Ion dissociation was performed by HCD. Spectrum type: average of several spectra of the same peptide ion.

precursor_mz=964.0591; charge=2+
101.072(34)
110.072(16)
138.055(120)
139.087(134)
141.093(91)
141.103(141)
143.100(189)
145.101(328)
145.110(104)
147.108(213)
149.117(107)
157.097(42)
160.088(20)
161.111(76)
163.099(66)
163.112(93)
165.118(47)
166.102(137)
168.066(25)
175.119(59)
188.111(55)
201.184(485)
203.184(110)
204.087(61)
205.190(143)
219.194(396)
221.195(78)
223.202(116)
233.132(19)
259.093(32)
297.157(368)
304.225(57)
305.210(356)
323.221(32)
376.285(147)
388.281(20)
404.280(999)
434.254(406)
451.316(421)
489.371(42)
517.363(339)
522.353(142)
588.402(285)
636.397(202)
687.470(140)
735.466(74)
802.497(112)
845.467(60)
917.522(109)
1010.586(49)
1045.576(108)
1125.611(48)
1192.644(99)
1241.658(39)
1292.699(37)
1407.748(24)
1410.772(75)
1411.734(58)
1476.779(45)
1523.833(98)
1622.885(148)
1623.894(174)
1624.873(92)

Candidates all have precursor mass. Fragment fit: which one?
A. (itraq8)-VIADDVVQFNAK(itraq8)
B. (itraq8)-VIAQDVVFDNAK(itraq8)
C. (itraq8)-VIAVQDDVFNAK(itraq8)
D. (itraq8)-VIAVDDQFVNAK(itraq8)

Answer: D
The b and y ions that match come to 11 for A, 9 for B, 11 for C and 16 for D.

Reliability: 99%
Annotated peaks:
m/z 451.316: y1
m/z 522.353: y2
m/z 636.397: y3
m/z 735.466: y4
m/z 1010.586: y6
m/z 1125.611: y7
m/z 1523.833: y11
m/z 404.280: b1
m/z 517.363: b2
m/z 588.402: b3
m/z 687.470: b4
m/z 802.497: b5
m/z 917.522: b6
m/z 1045.576: b7
m/z 1192.644: b8
m/z 1476.779: b11
m/z 376.285: a1
m/z 489.371: a2
m/z 101.072: imm(Q)
m/z 305.210: tag ion